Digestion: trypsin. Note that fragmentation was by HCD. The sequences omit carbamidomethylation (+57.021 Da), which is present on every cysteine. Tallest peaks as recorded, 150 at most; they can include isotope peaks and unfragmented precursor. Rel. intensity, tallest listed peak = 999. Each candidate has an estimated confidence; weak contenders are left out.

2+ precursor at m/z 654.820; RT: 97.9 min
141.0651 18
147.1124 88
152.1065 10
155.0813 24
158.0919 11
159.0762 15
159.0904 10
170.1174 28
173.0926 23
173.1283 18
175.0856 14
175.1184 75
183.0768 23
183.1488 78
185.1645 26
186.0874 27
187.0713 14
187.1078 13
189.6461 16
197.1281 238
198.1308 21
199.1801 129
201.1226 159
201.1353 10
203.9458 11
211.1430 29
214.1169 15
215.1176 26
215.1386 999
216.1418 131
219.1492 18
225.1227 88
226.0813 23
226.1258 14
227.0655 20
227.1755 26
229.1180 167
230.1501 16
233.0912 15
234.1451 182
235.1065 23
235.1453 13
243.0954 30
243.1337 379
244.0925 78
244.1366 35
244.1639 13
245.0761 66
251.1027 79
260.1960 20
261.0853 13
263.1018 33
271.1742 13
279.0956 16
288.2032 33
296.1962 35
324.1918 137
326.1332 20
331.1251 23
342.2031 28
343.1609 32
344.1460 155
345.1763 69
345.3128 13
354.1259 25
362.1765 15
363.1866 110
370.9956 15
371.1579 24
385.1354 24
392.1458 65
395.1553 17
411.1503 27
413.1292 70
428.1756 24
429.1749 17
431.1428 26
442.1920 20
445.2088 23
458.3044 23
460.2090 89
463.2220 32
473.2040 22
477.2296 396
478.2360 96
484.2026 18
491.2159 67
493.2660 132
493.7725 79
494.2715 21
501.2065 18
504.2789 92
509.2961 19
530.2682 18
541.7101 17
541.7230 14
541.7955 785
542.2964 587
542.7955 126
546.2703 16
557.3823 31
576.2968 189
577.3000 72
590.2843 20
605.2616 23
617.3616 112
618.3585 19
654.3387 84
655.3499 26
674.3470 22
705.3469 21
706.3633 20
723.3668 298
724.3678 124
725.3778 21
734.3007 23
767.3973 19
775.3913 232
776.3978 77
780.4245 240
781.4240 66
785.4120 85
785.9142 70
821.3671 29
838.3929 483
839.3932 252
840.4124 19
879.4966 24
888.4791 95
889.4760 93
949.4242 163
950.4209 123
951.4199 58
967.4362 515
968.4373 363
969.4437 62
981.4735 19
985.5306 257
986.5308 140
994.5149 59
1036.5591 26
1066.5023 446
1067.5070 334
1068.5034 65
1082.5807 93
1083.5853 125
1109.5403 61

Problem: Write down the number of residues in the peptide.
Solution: 11 residues.

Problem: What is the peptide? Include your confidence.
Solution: EIVEDFVNESK
ID confidence: 0.99

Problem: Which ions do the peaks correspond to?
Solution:
m/z 147.1124: y1+
m/z 201.1226: internal VE-CO
m/z 214.1169: internal VN
m/z 215.1386: a2+
m/z 216.1418: a2+ M+1
m/z 225.1227: b2-H2O+
m/z 226.0813: internal NE-H2O
m/z 226.1258: b2-H2O+ M+1
m/z 227.0655: internal ED-H2O
m/z 229.1180: internal VE
m/z 234.1451: y2+
m/z 235.1065: internal DF-CO
m/z 243.1337: b2+
m/z 244.0925: internal NE
m/z 244.1366: b2+ M+1
m/z 245.0761: internal ED
m/z 263.1018: internal DF
m/z 324.1918: b3-H2O+
m/z 326.1332: internal VED-H2O
m/z 331.1251: internal NES
m/z 342.2031: b3+
m/z 343.1609: internal VNE
m/z 344.1460: internal VED
m/z 345.1763: y3-H2O+
m/z 363.1866: y3+
m/z 392.1458: internal EDF
m/z 477.2296: y4+
m/z 478.2360: y4+ M+1
m/z 491.2159: internal VEDF
m/z 576.2968: y5+
m/z 577.3000: y5+ M+1
m/z 723.3668: y6+
m/z 724.3678: y6+ M+1
m/z 725.3778: y6+ M+2
m/z 821.3671: y7-NH3+
m/z 838.3929: y7+
m/z 839.3932: y7+ M+1
m/z 949.4242: y8-H2O+
m/z 950.4209: y8-H2O+ M+1
m/z 951.4199: y8-H2O+ M+2
m/z 967.4362: y8+
m/z 968.4373: y8+ M+1
m/z 969.4437: y8+ M+2
m/z 1066.5023: y9+
m/z 1067.5070: y9+ M+1
m/z 1068.5034: y9+ M+2
Likely also present: LLPPITEEQIR/2 at m/z 654.88, with y1+ 175.1184, b2+ 227.1755, y2+ 288.2032, y5+ 674.3470, y6+ 775.3913, y7+ 888.4791, y8+ 985.5306, y9+ 1082.5807